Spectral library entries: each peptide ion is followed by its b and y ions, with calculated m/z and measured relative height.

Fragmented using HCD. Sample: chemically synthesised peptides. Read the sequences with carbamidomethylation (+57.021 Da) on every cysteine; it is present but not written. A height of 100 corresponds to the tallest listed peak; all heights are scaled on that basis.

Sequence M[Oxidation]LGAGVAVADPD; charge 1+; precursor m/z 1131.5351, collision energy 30
231.098 53 <y2>
261.127 34 <b2>
318.148 33 <b3>
346.124 12 <y3>
389.185 42 <b4>
446.207 44 <b5>
545.275 68 <b6>
616.312 100 <b7>
715.381 40 <b8>
786.418 17 <b9>
901.445 13 <b10>

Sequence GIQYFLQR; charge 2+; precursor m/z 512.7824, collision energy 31
171.113 24 <b2>
175.119 16 <y1>
282.169 6 <y4++>
299.171 21 <b3>
303.178 23 <y2>
416.262 32 <y3>
427.730 2 <y6++>
462.235 3 <b4>
563.330 55 <y4>
726.393 100 <y5>
854.452 66 <y6>

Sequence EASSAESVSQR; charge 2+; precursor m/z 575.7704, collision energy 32
175.119 13 <y1>
201.087 26 <b2>
288.119 9 <b3>
375.151 7 <b4>
390.210 43 <y3>
489.278 19 <y4>
576.310 89 <y5>
705.353 100 <y6>
776.390 60 <y7>
863.422 43 <y8>
950.454 66 <y9>

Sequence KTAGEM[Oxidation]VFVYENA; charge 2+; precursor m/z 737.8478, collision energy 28
204.098 51 <y2>
333.140 10 <y3>
440.715 12 <b8++>
490.250 18 <b9++>
496.204 13 <y4>
571.781 6 <b10++>
634.286 8 <b6>
733.355 28 <b7>
880.423 40 <b8>
979.492 100 <b9>
1142.555 26 <b10>
1271.598 15 <b11>

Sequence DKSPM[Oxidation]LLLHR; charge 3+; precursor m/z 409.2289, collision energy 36
156.593 3 <y2++>
175.119 73 <y1>
213.135 3 <y3++>
244.129 15 <b2>
288.128 9 <b5++>
312.178 47 <y2>
331.161 12 <b3>
425.262 100 <y3>
428.214 26 <b4>
448.263 7 <y7++>
538.346 65 <y4>
575.249 17 <b5>
651.430 52 <y5>
688.333 7 <b6>
798.465 7 <y6>

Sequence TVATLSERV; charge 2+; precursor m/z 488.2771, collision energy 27
118.086 1 <y1>
201.123 35 <b2>
272.160 7 <b3>
373.208 3 <b4>
403.230 2 <y3>
490.262 15 <y4>
603.346 14 <y5>
704.394 23 <y6>
775.431 100 <y7>
874.499 1 <y8>

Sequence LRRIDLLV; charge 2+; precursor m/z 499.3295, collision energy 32
118.086 5 <y1>
231.170 6 <y2>
270.192 1 <b2>
327.706 100 <b5++>
384.248 12 <b6++>
426.294 2 <b3>
440.790 15 <b7++>
442.787 1 <y7++>
654.405 2 <b5>
728.466 2 <y6>

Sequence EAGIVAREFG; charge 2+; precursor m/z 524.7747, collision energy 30
201.087 10 <b2>
223.108 3 <y2>
258.108 17 <b3>
339.682 4 <y6++>
371.193 6 <b4>
508.251 11 <y4>
579.289 51 <y5>
678.357 100 <y6>
791.441 6 <y7>
826.442 3 <b8>
848.462 32 <y8>
919.500 4 <y9>

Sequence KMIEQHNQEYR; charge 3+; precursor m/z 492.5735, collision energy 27
175.119 4 <y1>
260.143 3 <b2>
338.182 19 <y2>
355.167 2 <y5++>
373.227 2 <b3>
384.197 5 <b6++>
423.696 10 <y6++>
441.219 7 <b7++>
467.225 8 <y3>
487.726 9 <y7++>
502.269 3 <b4>
505.248 4 <b8++>
552.247 17 <y8++>
569.769 7 <b9++>
595.283 14 <y4>
608.789 62 <y9++>
630.328 4 <b5>
674.309 100 <y10++>
709.326 25 <y5>
767.387 2 <b6>
846.385 8 <y6>
974.444 4 <y7>
1103.486 4 <y8>

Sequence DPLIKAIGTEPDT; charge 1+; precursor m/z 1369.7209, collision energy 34
213.087 10 <b2>
326.171 100 <b3>
332.145 13 <y3>
439.255 43 <b4>
567.350 10 <b5>
638.387 70 <b6>
732.341 4 <y7>
751.471 23 <b7>
803.378 2 <y8>
808.493 5 <b8>
909.540 4 <b9>
931.473 9 <y9>
1038.583 9 <b10>
1044.557 2 <y10>
1135.636 1 <b11>
1250.663 2 <b12>
1254.694 5 <y12>

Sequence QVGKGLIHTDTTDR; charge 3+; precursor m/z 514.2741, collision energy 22
564.786 20 <y10++>
607.268 20 <y5>
657.344 100 <y12++>
708.316 40 <y6>